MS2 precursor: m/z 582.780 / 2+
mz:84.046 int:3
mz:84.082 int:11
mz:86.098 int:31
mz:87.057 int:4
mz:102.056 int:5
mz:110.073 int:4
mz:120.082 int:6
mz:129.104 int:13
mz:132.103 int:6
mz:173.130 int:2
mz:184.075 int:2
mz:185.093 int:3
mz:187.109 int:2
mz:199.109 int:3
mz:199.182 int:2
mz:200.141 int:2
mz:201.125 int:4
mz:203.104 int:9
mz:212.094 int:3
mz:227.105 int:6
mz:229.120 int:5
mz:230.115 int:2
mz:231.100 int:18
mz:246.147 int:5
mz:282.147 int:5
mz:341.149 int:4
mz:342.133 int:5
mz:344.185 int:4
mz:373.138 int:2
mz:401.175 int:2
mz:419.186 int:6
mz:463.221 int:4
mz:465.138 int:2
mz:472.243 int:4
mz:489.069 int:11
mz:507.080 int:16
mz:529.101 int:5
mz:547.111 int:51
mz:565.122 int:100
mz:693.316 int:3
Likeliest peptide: TEISFDPENL, 99%
Chemical formula: C51H77N11O20; Cleavages seen: 5 of 9; Taxon: Homo sapiens; Measured neutral mass: 1163.545 Da; Residues whose order the peaks leave open: T1-E2, S4-D6, P7-E8
Identified fragments: 86.098 is L/I immonium, 231.100 is b2, 203.104 is a2, 132.103 is y1, 120.082 is F immonium, 229.120 is y2-NH3, 342.133 is int DPE, 246.147 is y2, 102.056 is E immonium, 87.057 is N immonium, 344.185 is b3, 472.243 is y4, 341.149 is int PEN, 463.221 is int ISFD, 84.046 is E-H2O immonium, 693.316 is b6

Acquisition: Organism of origin: Homo sapiens. Experimental condition: strain: HAP1; material: cultured cells; extract: HLA class I immunopeptides (W6/32 immunoprecipitation). The peptides went into the measurement without being digested by a protease. The instrument in this experiment was Q Exactive HF; ions were fragmented by HCD.